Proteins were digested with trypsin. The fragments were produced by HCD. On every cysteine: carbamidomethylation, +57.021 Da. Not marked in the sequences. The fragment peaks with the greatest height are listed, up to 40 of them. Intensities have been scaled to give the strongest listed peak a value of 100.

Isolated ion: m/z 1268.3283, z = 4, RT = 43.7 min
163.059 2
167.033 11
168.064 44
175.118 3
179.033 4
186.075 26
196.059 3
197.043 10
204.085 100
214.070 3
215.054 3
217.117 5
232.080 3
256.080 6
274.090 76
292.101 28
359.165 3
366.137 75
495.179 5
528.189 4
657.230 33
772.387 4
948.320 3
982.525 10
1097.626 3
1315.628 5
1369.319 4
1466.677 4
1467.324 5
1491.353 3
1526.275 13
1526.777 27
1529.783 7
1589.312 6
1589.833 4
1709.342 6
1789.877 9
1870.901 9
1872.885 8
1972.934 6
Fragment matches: [(175.118, "y1 +R"), (359.165, "b3 +RSD"), (1097.626, "b10"), (1529.783, "b14"), (168.064, "HexNAc-2H2O"), (186.075, "HexNAc-H2O"), (204.085, "HexNAc"), (274.090, "NeuAc-H2O"), (292.101, "NeuAc"), (366.137, "HexHexNAc"), (528.189, "Hex2HexNAc"), (657.230, "HexHexNAcNeuAc"), (1526.275, "Y1 2+"), (1789.877, "Y4 2+"), (1870.901, "Y5 2+"), (1526.777, "Y1 2+ M+1")]
Putative peptide: RSDSVILNVLYGPDAPTISPLNTSYR carrying about 2222 Da of N-glycan of unsettled composition [0.90]
Measured neutral mass: 5069.284 Da